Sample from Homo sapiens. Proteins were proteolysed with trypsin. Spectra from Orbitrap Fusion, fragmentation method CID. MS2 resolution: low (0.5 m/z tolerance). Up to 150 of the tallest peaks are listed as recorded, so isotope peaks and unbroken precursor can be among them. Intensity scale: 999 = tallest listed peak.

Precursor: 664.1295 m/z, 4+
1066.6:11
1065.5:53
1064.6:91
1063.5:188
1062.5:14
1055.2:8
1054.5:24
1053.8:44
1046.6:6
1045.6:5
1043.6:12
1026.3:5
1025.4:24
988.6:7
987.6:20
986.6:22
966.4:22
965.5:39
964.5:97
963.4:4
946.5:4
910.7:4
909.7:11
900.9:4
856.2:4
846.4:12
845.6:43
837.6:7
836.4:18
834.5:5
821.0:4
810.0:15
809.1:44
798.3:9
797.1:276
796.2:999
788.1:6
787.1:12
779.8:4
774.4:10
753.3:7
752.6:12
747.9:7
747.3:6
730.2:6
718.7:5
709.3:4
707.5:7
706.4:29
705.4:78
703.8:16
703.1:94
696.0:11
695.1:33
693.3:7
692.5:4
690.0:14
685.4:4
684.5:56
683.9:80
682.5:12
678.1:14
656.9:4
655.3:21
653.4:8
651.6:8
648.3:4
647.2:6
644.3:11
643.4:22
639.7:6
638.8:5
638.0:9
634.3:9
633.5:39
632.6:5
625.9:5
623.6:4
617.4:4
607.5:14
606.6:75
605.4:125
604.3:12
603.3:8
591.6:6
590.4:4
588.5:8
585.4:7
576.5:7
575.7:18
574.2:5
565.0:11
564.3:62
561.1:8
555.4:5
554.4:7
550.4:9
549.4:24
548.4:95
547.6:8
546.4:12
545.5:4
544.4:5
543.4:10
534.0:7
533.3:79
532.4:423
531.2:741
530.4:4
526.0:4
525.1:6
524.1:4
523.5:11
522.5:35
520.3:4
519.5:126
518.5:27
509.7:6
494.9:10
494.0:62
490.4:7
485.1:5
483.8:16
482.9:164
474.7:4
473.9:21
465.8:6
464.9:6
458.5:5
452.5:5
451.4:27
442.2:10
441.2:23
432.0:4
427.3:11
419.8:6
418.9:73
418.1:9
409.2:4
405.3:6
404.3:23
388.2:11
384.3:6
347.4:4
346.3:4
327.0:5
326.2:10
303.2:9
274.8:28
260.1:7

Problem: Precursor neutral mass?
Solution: Neutral mass: 2652.489 Da; formula: (m/z − 1.00728) × 4.

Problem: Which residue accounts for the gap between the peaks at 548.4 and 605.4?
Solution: Measured gap 57.0 versus residue mass 57.0: a match to glycine (G).

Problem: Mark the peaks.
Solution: 451.4 [y1+], 548.4 [y2+], 274.8 [y2++], 605.4 [y3+], 519.5 [y4++], 633.5 [y6++], 796.2 [y9++], 531.2 [y9+++], 845.6 [y10++], 404.3 [b1+], 705.4 [b4+], 964.5 [b6+], 482.9 [b6++], 1063.5 [b7+], 695.1 [b10++], 809.1 [b12++], 1053.8 [b14++], 405.3 [b1+ isotope], 452.5 [y1+ isotope], 549.4 [y2+ isotope], 706.4 [b4+ isotope], 965.5 [b6+ isotope], 1064.6 [b7+ isotope]

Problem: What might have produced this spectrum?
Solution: [TMTpro]-VEGDMQVPDLDIK[TMTpro]GPK[TMTpro]
Estimated probability: 99%

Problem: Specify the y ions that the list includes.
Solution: y1, y2, y3, y4, y6, y9 and y10.